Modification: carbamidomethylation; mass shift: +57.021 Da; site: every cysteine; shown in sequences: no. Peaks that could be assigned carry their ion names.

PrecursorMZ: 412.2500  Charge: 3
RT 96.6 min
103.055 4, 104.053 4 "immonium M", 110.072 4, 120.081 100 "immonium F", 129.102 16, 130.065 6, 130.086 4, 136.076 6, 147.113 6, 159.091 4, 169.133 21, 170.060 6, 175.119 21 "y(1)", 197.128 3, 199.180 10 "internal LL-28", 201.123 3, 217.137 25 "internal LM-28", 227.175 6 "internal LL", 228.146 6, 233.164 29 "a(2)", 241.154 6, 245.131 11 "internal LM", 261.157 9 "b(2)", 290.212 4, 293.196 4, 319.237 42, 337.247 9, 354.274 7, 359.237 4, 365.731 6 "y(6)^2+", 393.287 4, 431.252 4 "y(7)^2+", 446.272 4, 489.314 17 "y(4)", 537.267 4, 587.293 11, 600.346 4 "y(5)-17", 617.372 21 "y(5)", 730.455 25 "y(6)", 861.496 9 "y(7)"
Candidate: FLLMLQSVKR
Confidence: confident, 99%
Alternative assignments: nothing close
Chemical formula: C57H99N15O13S
Mass error: +1.1 ppm
Cleavages seen: 6 of 9
Precursor neutral mass: 1233.728 Da
Stretches of unproven order: F1-L2, S7-K9

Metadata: Species of origin: Homo sapiens. Experimental condition: material: peripheral blood mononuclear cells; treatment: inflammatory stimulation; extract: cytoplasmic protein fraction; method: Q Exactive, shotgun LC-MS/MS. Protease for the digest: trypsin. Ions fragmented via HCD.